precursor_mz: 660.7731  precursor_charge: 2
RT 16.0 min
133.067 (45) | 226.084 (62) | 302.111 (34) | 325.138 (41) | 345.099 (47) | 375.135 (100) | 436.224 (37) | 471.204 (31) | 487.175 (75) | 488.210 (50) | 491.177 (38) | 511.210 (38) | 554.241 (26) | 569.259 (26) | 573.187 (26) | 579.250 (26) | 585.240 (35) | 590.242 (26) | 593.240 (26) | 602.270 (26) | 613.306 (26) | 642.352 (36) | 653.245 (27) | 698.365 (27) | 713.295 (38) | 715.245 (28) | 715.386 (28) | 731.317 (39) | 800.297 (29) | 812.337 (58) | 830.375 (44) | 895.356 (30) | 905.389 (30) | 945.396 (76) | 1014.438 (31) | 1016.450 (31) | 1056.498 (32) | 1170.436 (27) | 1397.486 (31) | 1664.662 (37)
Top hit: QDMINEVDADGN
Probability correct: 99%
Molecular formula: C51H81N15O24S
Calculated mass: 1319.5300 Da
Precursor error: +1.3 ppm
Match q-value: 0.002
Precursor neutral mass: 1319.532 Da
Peak assignments: 226.084: b2-H2O | 375.135: b3 | 471.204: b4-NH3 | 488.210: b4 | 491.177: y5 | 585.240: b5-NH3 | 590.242: y6 | 602.270: b5 | 713.295: b6-H2O | 731.317: b6 | 812.337: b7-H2O | 830.375: b7 | 945.396: b8 | 1016.450: b9 | 1170.436: b11-H2O

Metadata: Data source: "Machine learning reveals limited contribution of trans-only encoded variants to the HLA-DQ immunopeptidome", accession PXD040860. The material is from Homo sapiens. The analysis was done without digesting the sample with a protease. Instrument | TripleTOF 5600.